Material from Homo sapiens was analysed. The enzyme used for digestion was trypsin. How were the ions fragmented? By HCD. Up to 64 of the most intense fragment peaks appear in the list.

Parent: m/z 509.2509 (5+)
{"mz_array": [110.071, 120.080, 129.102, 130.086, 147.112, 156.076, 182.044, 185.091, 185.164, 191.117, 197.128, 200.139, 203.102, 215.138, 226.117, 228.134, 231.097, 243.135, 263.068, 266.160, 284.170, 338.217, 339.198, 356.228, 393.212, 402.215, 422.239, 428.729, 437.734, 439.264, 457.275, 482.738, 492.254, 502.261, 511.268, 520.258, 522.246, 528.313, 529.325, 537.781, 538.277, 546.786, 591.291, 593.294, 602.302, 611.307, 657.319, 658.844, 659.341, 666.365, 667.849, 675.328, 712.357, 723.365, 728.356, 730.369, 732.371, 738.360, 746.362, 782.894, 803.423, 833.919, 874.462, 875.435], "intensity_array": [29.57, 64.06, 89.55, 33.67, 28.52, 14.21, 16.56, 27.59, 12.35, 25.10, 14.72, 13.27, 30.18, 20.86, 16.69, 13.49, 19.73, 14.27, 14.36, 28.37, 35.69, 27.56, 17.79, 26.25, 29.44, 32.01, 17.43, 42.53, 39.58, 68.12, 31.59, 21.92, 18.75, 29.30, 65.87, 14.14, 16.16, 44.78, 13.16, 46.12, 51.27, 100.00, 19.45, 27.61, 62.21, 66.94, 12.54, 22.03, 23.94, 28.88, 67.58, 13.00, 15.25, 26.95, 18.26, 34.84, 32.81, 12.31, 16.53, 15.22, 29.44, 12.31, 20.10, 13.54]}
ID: KNLTASDM[+15.9949]TTELEAFAHRPEHK (0.99)
PTMs: oxidation on M8
Calculated mass: 2541.2282 Da
Precursor error: -4.0 ppm
Explained intensity: 85%
Protein: Caspase-1 (CASP1, P29466)
Residues: 204-225
Residues the ladder does not order: K1-L3, S6-D7, M8-T9, R18-E20
What each peak is: 147.112 y1+ | 284.170 y2+ | 666.365 y5+ | 803.423 y6+ | 402.215 y6++ | 874.462 y7+ | 437.734 y7++ | 511.268 y8++ | 546.786 y9++ | 611.307 y10++ | 667.849 y11++ | 732.371 y12++ | 782.894 y13++ | 356.228 b3+ | 457.275 b4+ | 528.313 b5+ | 730.369 b7+ | 129.102 y1-H2O+ | 130.086 y1-NH3+ | 266.160 y2-H2O+ | 492.254 y4-H2O+ | 393.212 y6-H2O++ | 428.729 y7-H2O++ | 502.261 y8-H2O++ | 537.781 y9-H2O++ | 538.277 y9-NH3++ | 602.302 y10-H2O++ | 658.844 y11-H2O++ | 659.341 y11-NH3++ | 723.365 y12-H2O++ | 226.117 b2-NH3+ | 338.217 b3-H2O+ | 339.198 b3-NH3+ | 439.264 b4-H2O+ | 712.357 b7-H2O+ | 185.091 internal TT-H2O | 197.128 internal LT-H2O | 200.139 internal NL-CO | 203.102 internal TT | 215.138 internal LT | 228.134 internal NL | 231.097 internal TE | 243.135 internal EL | 263.068 internal DM[+15.9949] | 520.258 internal HRPE | 110.071 imm(H) | 120.080 imm(F)